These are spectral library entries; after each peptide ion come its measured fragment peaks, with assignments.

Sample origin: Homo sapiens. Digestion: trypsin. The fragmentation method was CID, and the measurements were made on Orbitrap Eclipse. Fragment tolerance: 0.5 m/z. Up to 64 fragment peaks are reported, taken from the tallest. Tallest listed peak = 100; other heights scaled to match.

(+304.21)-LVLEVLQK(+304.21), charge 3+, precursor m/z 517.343
mz[242.1]=4
mz[281.4]=9
mz[290.2]=14 y(2)^2
mz[293.5]=1
mz[341.2]=2
mz[346.8]=14 y(3)^2
mz[347.4]=2
mz[380.1]=7
mz[388.2]=4
mz[396.3]=4 y(4)^2
mz[398.0]=2
mz[402.3]=1
mz[404.3]=7
mz[410.3]=10
mz[415.7]=1
mz[418.3]=7 b(1)
mz[429.8]=100 b(5)^2
mz[430.9]=2
mz[432.5]=1
mz[436.7]=2
mz[450.3]=2
mz[451.4]=71 y(1)
mz[452.3]=4 y(1) iso1
mz[459.7]=2
mz[460.7]=1
mz[470.2]=1
mz[473.3]=2
mz[474.4]=1
mz[486.3]=86 b(6)^2
mz[487.8]=1
mz[489.3]=5
mz[492.6]=1
mz[494.5]=1
mz[499.2]=3
mz[500.2]=3
mz[503.4]=2
mz[505.5]=2
mz[508.3]=3
mz[550.3]=3
mz[561.4]=5 y(2)-18
mz[562.4]=11 y(2)-17
mz[563.3]=1 y(2)-17 iso1
mz[578.5]=3
mz[579.4]=68 y(2)
mz[580.4]=6 y(2) iso1
mz[630.6]=3 b(3)
mz[675.5]=3 y(3)-17
mz[692.5]=11 y(3)
mz[706.3]=1
mz[759.5]=27 b(4)
mz[760.5]=4 b(4) iso1
mz[858.6]=35 b(5)
mz[859.5]=5 b(5) iso1
mz[971.6]=8 b(6)
mz[972.7]=3 b(6) iso1
Probability correct: 0.95

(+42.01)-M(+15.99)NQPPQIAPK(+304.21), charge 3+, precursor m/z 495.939
mz[190.0]=4 b(1)
mz[243.0]=5
mz[274.7]=34 y(2)^2
mz[310.2]=8
mz[331.5]=13
mz[339.4]=4
mz[375.0]=4
mz[390.6]=6
mz[404.5]=5
mz[408.6]=5
mz[422.8]=4
mz[429.8]=4
mz[432.2]=23 b(3)
mz[434.2]=27 b(7)^2 or y(1)-17
mz[435.2]=9
mz[436.5]=5
mz[442.3]=6
mz[443.2]=6
mz[444.0]=4
mz[451.4]=16 y(1)
mz[453.9]=15
mz[461.4]=4
mz[469.7]=82 b(8)^2
mz[470.7]=4
mz[472.9]=20
mz[474.0]=13
mz[475.3]=31
mz[476.1]=6
mz[477.2]=12
mz[478.3]=15
mz[479.1]=6
mz[481.4]=13
mz[484.5]=24
mz[485.4]=7
mz[487.0]=31
mz[507.4]=14
mz[512.5]=5
mz[513.8]=7
mz[528.0]=35 y(7)^2
mz[532.5]=6
mz[547.4]=4
mz[548.4]=100 y(2)
mz[550.5]=6
mz[563.3]=5
mz[580.3]=8
mz[581.2]=5
mz[592.2]=6
mz[596.2]=5
mz[605.8]=23
mz[608.2]=4
mz[609.1]=4
mz[635.4]=5
mz[648.9]=21 y(9)^2
mz[656.1]=4
mz[657.1]=5
mz[658.0]=4
mz[659.4]=8
mz[662.8]=5
mz[663.6]=6
mz[668.6]=10
mz[670.4]=4
mz[749.4]=5
mz[793.5]=4
mz[938.4]=13 b(8)
Probability correct: 0.99